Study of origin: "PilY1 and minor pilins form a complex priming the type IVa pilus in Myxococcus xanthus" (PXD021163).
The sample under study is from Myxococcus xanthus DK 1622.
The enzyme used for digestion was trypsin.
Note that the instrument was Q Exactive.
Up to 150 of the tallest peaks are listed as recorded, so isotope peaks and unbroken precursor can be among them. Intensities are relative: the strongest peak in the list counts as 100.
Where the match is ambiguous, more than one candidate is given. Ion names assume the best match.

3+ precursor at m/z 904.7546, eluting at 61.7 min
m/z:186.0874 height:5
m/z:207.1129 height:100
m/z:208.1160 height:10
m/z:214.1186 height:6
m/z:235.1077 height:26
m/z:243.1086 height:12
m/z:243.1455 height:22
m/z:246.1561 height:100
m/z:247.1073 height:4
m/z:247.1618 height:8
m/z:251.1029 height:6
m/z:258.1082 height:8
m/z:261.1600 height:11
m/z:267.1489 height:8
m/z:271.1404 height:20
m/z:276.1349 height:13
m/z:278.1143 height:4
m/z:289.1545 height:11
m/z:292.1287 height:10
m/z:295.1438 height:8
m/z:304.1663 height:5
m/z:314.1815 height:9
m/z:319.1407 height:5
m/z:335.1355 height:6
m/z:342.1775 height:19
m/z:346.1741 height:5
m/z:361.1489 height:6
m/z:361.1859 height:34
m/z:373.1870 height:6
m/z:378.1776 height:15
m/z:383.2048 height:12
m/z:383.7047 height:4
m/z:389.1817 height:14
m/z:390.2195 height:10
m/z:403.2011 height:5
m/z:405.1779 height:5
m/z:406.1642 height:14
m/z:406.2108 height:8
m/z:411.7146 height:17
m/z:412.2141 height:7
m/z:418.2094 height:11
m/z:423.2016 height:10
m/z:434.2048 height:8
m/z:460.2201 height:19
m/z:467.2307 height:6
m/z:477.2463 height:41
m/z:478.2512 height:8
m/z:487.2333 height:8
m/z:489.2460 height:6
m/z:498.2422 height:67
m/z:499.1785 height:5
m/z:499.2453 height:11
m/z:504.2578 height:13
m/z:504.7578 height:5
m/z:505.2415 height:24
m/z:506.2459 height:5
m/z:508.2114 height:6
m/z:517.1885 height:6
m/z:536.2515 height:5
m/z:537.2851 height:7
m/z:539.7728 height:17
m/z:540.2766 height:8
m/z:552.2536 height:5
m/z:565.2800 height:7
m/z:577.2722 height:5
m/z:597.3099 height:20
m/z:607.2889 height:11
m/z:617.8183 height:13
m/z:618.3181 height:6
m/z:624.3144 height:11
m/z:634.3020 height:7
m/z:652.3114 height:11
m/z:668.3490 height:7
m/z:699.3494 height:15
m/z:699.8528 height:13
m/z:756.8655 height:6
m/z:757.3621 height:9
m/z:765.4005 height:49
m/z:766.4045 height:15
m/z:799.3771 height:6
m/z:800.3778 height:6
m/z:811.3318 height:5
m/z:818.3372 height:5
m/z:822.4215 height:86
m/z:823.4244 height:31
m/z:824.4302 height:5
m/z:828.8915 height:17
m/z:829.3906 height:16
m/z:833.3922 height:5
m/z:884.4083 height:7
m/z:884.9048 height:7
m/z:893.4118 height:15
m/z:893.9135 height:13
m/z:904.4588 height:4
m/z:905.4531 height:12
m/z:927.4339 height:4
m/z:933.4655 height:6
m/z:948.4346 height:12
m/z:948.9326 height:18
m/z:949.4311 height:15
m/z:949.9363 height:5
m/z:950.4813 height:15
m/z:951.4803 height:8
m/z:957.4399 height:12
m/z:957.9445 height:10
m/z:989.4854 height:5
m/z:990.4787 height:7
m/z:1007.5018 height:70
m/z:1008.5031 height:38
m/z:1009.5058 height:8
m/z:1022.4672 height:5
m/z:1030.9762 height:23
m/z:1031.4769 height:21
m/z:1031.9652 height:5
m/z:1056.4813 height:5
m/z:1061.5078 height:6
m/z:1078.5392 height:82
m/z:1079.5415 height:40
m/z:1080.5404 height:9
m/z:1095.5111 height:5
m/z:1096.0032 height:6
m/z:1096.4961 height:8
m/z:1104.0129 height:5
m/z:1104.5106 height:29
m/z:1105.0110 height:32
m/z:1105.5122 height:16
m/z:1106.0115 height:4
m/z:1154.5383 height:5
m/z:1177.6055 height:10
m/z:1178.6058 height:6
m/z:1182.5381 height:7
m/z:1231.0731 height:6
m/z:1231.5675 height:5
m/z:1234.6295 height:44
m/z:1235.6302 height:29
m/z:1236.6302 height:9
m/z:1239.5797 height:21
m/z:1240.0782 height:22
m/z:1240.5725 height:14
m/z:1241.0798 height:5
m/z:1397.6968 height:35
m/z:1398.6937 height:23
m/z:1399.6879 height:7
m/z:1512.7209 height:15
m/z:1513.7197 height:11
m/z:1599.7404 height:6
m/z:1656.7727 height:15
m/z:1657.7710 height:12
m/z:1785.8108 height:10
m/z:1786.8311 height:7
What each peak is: 246.1561 -> y2 | 361.1859 -> y3 | 498.2422 -> y4 | 597.3099 -> y5 | 668.3490 -> y6 | 765.4005 -> y7 | 383.2048 -> y7^2 | 822.4215 -> y8 | 411.7146 -> y8^2 | 950.4813 -> y9 | 1007.5018 -> y10 | 504.2578 -> y10^2 | 1078.5392 -> y11 | 539.7728 -> y11^2 | 1177.6055 -> y12 | 1234.6295 -> y13 | 617.8183 -> y13^2 | 1397.6968 -> y14 | 699.3494 -> y14^2 | 1512.7209 -> y15 | 756.8655 -> y15^2 | 1599.7404 -> y16 | 800.3778 -> y16^2 | 1656.7727 -> y17 | 828.8915 -> y17^2 | 1785.8108 -> y18 | 893.4118 -> y18^2 | 957.4399 -> y19^2 | 1030.9762 -> y20^2 | 1104.5106 -> y21^2 | 1239.5797 -> y25^2 | 235.1077 -> b2 | 292.1287 -> b3 | 505.2415 -> b6 | 652.3114 -> b7 | 799.3771 -> b8 | 927.4339 -> b9 | 1056.4813 -> b10 | 403.2011 -> y8-NH3^2 | 467.2307 -> y9-NH3^2 | 989.4854 -> y10-H2O | 990.4787 -> y10-NH3 | 1061.5078 -> y11-NH3 | 884.4083 -> y18-H2O^2 | 948.4346 -> y19-H2O^2 | 948.9326 -> y19-NH3^2 | 1022.4672 -> y20-NH3^2 | 1231.0731 -> y25-NH3^2 | 487.2333 -> b6-H2O | 634.3020 -> b7-H2O | 207.1129 -> a2 | 477.2463 -> a6 | 624.3144 -> a7 | 186.0874 -> internal-GQ | 214.1186 -> internal-GGV | 243.1086 -> internal-GQG | 258.1082 -> internal-QE | 267.1489 -> internal-FF-CO | 271.1404 -> internal-GGGV | 276.1349 -> internal-FQ | 278.1143 -> internal-YGG | 295.1438 -> internal-FF | 304.1663 -> internal-GVF | 335.1355 -> internal-YGGG | 405.1779 -> internal-FQE | 423.2016 -> internal-FFQ | 208.1160 -> a2 iso1 | 247.1618 -> y2 iso1 | 383.7047 -> y7^2 iso1 | 412.2141 -> y8^2 iso1 | 478.2512 -> a6 iso1 | 499.2453 -> y4 iso1 | 504.7578 -> y10^2 iso1 | 506.2459 -> b6 iso1 | 540.2766 -> y11^2 iso1 | 618.3181 -> y13^2 iso1 | 699.8528 -> y14^2 iso1 | 757.3621 -> y15^2 iso1 | 766.4045 -> y7 iso1 | 823.4244 -> y8 iso1 | 824.4302 -> y8 iso2 | 829.3906 -> y17^2 iso1 | 884.9048 -> y18-H2O^2 iso1 | 893.9135 -> y18^2 iso1 | 949.4311 -> y19-NH3^2 iso1 | 949.9363 -> y19-NH3^2 iso2 | 951.4803 -> y9 iso1 | 957.9445 -> y19^2 iso1 | 1008.5031 -> y10 iso1 | 1009.5058 -> y10 iso2 | 1031.4769 -> y20^2 iso1 | 1079.5415 -> y11 iso1 | 1080.5404 -> y11 iso2 | 1105.0110 -> y21^2 iso1 | 1105.5122 -> y21^2 iso2 | 1106.0115 -> y21^2 iso3 | 1178.6058 -> y12 iso1 | 1231.5675 -> y25-NH3^2 iso1 | 1235.6302 -> y13 iso1 | 1236.6302 -> y13 iso2 | 1240.0782 -> y25^2 iso1 | 1240.5725 -> y25^2 iso2 | 1241.0798 -> y25^2 iso3 | 1398.6937 -> y14 iso1 | 1399.6879 -> y14 iso2 | 1513.7197 -> y15 iso1 | 1657.7710 -> y17 iso1
Candidate: AYGGGVFFQEGSN(+0.98)YGVAGQGPAVHDAR
Match confidence: firm, 99%
Modified residues: deamidation on N13 | Calculated monoisotopic mass: 2711.2364 Da | Backbone bonds with an ion: 22 of 26 | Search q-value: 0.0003 | From protein: TonB-dependent transporter Oar (oar, P38370) | Protein positions: 559-585 | Observed mass: 2711.242 Da | Order not shown by the fragments: A1-Y2, G4-V6, A26-R27